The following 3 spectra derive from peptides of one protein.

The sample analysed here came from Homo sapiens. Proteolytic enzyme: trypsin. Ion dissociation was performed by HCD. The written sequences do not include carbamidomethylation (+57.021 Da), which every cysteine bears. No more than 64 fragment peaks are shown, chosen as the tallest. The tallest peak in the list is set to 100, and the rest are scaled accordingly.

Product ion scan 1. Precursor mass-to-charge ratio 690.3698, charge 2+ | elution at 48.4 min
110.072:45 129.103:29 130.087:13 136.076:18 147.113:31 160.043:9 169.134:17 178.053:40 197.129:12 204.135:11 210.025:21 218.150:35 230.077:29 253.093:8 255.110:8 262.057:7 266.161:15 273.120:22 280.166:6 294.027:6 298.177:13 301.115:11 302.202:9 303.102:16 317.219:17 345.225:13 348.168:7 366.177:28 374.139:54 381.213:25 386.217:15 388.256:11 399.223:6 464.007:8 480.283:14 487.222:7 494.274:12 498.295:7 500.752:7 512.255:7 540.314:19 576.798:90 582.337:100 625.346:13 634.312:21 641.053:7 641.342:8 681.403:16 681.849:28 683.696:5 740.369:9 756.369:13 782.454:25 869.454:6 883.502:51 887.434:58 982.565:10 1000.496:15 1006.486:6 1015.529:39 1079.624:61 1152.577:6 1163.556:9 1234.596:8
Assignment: GDGAPVTTVPVPNR
Confidence in the match: 0.99
Peak identities:
110.072 45 unassigned
129.103 29 unassigned
130.087 13 unassigned
136.076 18 unassigned
147.113 31 unassigned
160.043 9 unassigned
169.134 17 unassigned
178.053 40 unassigned
197.129 12 unassigned
204.135 11 unassigned
210.025 21 unassigned
218.150 35 unassigned
230.077 29 b3
253.093 8 unassigned
255.110 8 unassigned
262.057 7 unassigned
266.161 15 unassigned
273.120 22 a4
280.166 6 int(PVT-H2O)
294.027 6 unassigned
298.177 13 int(PVT)
301.115 11 b4
302.202 9 unassigned
303.102 16 unassigned
317.219 17 unassigned
345.225 13 unassigned
348.168 7 unassigned
366.177 28 unassigned
374.139 54 unassigned
381.213 25 unassigned
386.217 15 y3
388.256 11 unassigned
399.223 6 int(PVTT)
464.007 8 unassigned
480.283 14 unassigned
487.222 7 unassigned
494.274 12 unassigned
498.295 7 int(PVTTV)
500.752 7 unassigned
512.255 7 unassigned
540.314 19 y10++
576.798 90 unassigned
582.337 100 y5
625.346 13 unassigned
634.312 21 unassigned
641.053 7 unassigned
641.342 8 unassigned
681.403 16 y6
681.849 28 prec-NH3++
683.696 5 unassigned
740.369 9 unassigned
756.369 13 unassigned
782.454 25 y7
869.454 6 unassigned
883.502 51 y8
887.434 58 unassigned
982.565 10 y9
1000.496 15 unassigned
1006.486 6 unassigned
1015.529 39 unassigned
1079.624 61 y10
1152.577 6 unassigned
1163.556 9 unassigned
1234.596 8 unassigned

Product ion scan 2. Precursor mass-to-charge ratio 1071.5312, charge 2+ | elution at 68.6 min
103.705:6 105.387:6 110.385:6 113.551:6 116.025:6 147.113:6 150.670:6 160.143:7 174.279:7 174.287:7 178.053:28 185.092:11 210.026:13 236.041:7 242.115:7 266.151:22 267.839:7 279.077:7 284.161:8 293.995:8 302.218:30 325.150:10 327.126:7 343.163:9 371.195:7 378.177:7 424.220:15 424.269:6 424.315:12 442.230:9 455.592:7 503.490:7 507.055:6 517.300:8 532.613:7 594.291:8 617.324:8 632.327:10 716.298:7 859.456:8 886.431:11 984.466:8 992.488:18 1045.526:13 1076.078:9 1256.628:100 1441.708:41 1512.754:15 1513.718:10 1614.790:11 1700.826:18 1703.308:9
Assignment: ASPSVSTAGQPNWNLDEQLK
Confidence in the match: 0.99
Peak identities:
103.705 6 unassigned
105.387 6 unassigned
110.385 6 unassigned
113.551 6 unassigned
116.025 6 unassigned
147.113 6 y1
150.670 6 unassigned
160.143 7 unassigned
174.279 7 unassigned
174.287 7 unassigned
178.053 28 unassigned
185.092 11 int(SP)
210.026 13 unassigned
236.041 7 unassigned
242.115 7 unassigned
266.151 22 int(PSV-H2O)
267.839 7 unassigned
279.077 7 unassigned
284.161 8 int(PSV)
293.995 8 unassigned
302.218 30 unassigned
325.150 10 b4-H2O
327.126 7 unassigned
343.163 9 b4
371.195 7 int(EQL)
378.177 7 unassigned
424.220 15 b5-H2O
424.269 6 unassigned
424.315 12 unassigned
442.230 9 b5
455.592 7 unassigned
503.490 7 unassigned
507.055 6 unassigned
517.300 8 y4
532.613 7 unassigned
594.291 8 unassigned
617.324 8 unassigned
632.327 10 y5
716.298 7 unassigned
859.456 8 y7
886.431 11 b10
984.466 8 unassigned
992.488 18 y18++
1045.526 13 y8
1076.078 9 unassigned
1256.628 100 y10
1441.708 41 y12
1512.754 15 y13
1513.718 10 unassigned
1614.790 11 unassigned
1700.826 18 y15
1703.308 9 unassigned

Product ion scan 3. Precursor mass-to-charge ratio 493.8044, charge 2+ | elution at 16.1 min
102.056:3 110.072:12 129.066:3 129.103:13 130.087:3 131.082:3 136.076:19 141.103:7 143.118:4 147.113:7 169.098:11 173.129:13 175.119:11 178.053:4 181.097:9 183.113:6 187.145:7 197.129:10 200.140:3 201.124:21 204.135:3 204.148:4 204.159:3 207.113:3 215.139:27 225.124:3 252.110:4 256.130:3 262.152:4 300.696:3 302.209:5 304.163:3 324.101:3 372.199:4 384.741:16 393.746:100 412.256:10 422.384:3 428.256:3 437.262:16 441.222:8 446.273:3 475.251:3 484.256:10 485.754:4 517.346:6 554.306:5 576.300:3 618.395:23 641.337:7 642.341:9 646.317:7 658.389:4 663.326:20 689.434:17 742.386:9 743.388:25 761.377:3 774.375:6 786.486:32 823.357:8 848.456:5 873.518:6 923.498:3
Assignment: ISPATTLRK
Confidence in the match: 0.99
Peak identities:
102.056 3 unassigned
110.072 12 unassigned
129.066 3 unassigned
129.103 13 y1-H2O
130.087 3 y1-NH3
131.082 3 unassigned
136.076 19 unassigned
141.103 7 int(PA-CO)
143.118 4 unassigned
147.113 7 y1
169.098 11 int(PA)
173.129 13 a2
175.119 11 unassigned
178.053 4 unassigned
181.097 9 unassigned
183.113 6 b2-H2O
187.145 7 int(TL-CO)
197.129 10 int(TL-H2O)
200.140 3 unassigned
201.124 21 b2
204.135 3 unassigned
204.148 4 unassigned
204.159 3 unassigned
207.113 3 unassigned
215.139 27 int(TL)
225.124 3 unassigned
252.110 4 unassigned
256.130 3 int(SPA)
262.152 4 unassigned
300.696 3 y5-H2O++
302.209 5 unassigned
304.163 3 unassigned
324.101 3 unassigned
372.199 4 unassigned
384.741 16 y7-H2O++
393.746 100 y7++
412.256 10 unassigned
422.384 3 unassigned
428.256 3 y8-H2O++
437.262 16 y8++
441.222 8 unassigned
446.273 3 unassigned
475.251 3 unassigned
484.256 10 unassigned
485.754 4 unassigned
517.346 6 y4
554.306 5 unassigned
576.300 3 unassigned
618.395 23 y5
641.337 7 unassigned
642.341 9 unassigned
646.317 7 unassigned
658.389 4 unassigned
663.326 20 unassigned
689.434 17 y6
742.386 9 unassigned
743.388 25 unassigned
761.377 3 unassigned
774.375 6 unassigned
786.486 32 y7
823.357 8 unassigned
848.456 5 unassigned
873.518 6 y8
923.498 3 unassigned

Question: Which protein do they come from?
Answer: AT-rich interactive domain-containing protein 3B (ARID3B, Q8IVW6).

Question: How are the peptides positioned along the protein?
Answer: ASPSVSTAGQPNWNLDEQLK (164-183), ISPATTLRK (380-388), GDGAPVTTVPVPNR (389-402).

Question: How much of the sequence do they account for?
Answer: 8%, that is 43 of 561 residues.